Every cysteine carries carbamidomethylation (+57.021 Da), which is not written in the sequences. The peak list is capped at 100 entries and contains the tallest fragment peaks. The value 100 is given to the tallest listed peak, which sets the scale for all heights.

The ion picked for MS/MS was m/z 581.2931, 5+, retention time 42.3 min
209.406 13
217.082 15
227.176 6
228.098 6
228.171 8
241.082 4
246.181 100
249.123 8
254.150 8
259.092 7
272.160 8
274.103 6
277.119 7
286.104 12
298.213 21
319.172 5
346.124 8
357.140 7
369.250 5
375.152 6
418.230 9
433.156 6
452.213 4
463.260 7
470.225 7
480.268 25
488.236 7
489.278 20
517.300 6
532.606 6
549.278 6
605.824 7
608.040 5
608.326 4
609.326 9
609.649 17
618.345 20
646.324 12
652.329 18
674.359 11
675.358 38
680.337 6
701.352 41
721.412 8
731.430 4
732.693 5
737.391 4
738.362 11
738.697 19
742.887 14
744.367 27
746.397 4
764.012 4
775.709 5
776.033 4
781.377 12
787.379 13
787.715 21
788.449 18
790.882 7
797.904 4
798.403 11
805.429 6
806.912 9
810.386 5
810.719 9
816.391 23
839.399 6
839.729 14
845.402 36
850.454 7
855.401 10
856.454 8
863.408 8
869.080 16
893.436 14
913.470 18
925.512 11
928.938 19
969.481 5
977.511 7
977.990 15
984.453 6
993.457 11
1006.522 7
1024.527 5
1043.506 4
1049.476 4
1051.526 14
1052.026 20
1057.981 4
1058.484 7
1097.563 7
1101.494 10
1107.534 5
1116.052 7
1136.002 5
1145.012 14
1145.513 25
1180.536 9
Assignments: y2 at 246.181 | y19^3 at 701.352 | y23^3 at 845.402 | y20^3 at 744.367 | y22^3 at 816.391 | y21^3 M+1 at 787.715 | b3 at 298.213 | y6 at 618.345 | y19^2 M+1 at 1052.026 | y17^2 at 913.470 | y18^3 at 652.329 | y8 at 788.449 | y24^3 at 869.080 | y18^2 at 977.990 | int SE at 217.082 | y14^2 at 742.887 | y19^2 at 1051.526 | y21^3 at 787.379 | y13^2 at 674.359 | y15-NH3^2 at 798.403 | y9 at 925.512 | y4 at 418.230 | y15^2 at 806.912 | int LAS at 272.160 | int EF-CO at 249.123 | int SEE at 346.124 | y2-H2O at 228.171 | int LAS-H2O at 254.150 | y16^2 at 856.454 | y9^2 at 463.260 | y12^2 at 605.824 | y11 at 1097.563 | y20^2 at 1116.052 | int EE at 259.092 | int EF at 277.119 | int SSEE at 433.156 | int ASSE at 375.152 | int LL at 227.176 | y11^2 at 549.278 | y5 at 517.300 | y18-NH3^2 at 969.481 | y20-NH3^2 at 1107.534 | b4 at 369.250 | y15-H2O^2 at 797.904 | y7 at 731.430 | b19-NH3^2 at 1049.476 | int EE-H2O at 241.082
Ranking:
1) ALLASSEEFENVQHHLGDHGITVGDVK (99%)
Modified residues: none
Molecular formula: C126H196N36O43
Precursor error: +1.2 ppm
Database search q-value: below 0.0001
Taxon: Cupriavidus necator
Precursor neutral mass: 2901.429 Da

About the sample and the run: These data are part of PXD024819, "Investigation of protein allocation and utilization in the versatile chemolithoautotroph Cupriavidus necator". The sample derives from Cupriavidus necator H16. The sample was digested using trypsin. Instrument and fragmentation method: Q Exactive HF, HCD.